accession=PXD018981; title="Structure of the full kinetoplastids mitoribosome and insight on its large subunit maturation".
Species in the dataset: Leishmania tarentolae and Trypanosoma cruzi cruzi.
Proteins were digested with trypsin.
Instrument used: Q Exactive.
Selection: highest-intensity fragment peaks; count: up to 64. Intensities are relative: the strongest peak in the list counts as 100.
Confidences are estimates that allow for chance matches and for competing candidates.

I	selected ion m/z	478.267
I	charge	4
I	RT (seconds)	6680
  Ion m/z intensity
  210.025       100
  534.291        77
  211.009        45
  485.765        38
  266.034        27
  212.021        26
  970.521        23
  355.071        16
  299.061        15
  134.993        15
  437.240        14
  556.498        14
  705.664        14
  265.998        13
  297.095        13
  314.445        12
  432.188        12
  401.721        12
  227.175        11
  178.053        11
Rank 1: LIFPLQMPPATHKFNR (strong)
Modifications: none
Chemical formula: C90H140N24O20S
Explained intensity: 34%
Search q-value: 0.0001
Assigned peaks:
m/z 227.175: b2
m/z 401.721: y6++
m/z 437.240: y7++
m/z 485.765: y8++
m/z 534.291: y9++
m/z 970.521: y8